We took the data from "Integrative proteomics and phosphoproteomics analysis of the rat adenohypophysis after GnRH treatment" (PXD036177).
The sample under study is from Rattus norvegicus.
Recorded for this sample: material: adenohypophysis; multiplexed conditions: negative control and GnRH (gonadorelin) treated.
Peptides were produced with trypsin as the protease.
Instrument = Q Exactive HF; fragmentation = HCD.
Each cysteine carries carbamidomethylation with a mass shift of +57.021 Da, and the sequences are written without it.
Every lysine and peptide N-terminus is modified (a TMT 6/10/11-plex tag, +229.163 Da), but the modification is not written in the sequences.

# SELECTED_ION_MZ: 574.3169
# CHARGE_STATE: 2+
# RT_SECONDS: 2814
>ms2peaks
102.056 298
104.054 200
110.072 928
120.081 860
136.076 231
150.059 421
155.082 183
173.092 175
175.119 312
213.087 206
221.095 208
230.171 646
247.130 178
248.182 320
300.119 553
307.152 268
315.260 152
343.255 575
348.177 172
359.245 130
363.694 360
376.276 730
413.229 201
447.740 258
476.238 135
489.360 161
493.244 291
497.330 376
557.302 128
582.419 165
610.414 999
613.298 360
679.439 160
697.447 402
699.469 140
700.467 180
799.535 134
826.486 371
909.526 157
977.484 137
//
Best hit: LPGISETAM
Conf.: near certain
Alternative assignments: none in contention
Mods: only the fixed ones
Monoisotopic mass: 1146.6158 Da
Precursor mass error: +3.0 ppm
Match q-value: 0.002
Protein: Succinate dehydrogenase [ubiquinone] flavoprotein subunit, mitochondrial (Sdha, Q920L2)
Taxon: Rattus norvegicus
Observed mass: 1146.619 Da
Cleavage: one end was not made by the enzyme
Stretches of unproven order: P2-G3
Fragment ions: immonium E = 102.056, immonium M = 104.054, y1 = 150.059, y2 = 221.095, tag ion = 230.171, a1 = 315.260, b1 = 343.255, b3 = 497.330, a4 = 582.419, b4 = 610.414, b5-H2O = 679.439, b5 = 697.447, b6 = 826.486, b7-H2O = 909.526